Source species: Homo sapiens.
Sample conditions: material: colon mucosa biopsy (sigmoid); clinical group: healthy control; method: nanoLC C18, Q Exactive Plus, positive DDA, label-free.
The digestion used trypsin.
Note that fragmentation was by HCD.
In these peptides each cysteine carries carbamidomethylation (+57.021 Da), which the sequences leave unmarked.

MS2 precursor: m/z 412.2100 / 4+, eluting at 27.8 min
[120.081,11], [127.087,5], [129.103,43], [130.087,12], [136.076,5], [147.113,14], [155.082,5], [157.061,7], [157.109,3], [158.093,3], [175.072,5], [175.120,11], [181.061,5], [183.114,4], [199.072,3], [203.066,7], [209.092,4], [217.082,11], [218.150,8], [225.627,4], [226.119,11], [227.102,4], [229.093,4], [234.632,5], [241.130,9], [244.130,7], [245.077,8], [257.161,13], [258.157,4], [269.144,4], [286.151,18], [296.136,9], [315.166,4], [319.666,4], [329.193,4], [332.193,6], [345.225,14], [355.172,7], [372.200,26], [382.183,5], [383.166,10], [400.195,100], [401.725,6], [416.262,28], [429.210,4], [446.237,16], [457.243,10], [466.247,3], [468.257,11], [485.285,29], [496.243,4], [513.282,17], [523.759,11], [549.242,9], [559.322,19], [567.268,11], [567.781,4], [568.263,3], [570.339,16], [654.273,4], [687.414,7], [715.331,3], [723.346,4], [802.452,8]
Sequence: RENLSDEDKLNNAK (confidence 99%)
Molecular formula: C66H112N22O27; Calculated mass: 1644.8067 Da; Bonds covered: 12 of 13; Protein's organism: Homo sapiens; Measured neutral mass: 1644.811 Da; Order not shown by the fragments: R1-E2
Assigned peaks:
129.103: y1-H2O
130.087: y1-NH3
147.113: y1
175.072: int(SD-CO)
203.066: int(SD)
217.082: int(DE-CO)
218.150: y2
229.093: int(NN)
244.130: int(DK)
245.077: int(DE)
258.157: a2
286.151: b2
315.166: y3-NH3
332.193: y3
372.200: a3
382.183: b3-H2O
383.166: b3-NH3
400.195: b3
401.725: y7²⁺
429.210: y4-NH3
446.237: y4
457.243: y8-H2O²⁺
466.247: y8²⁺
485.285: a4
513.282: b4
523.759: y9²⁺
559.322: y5
687.414: y6
715.331: b6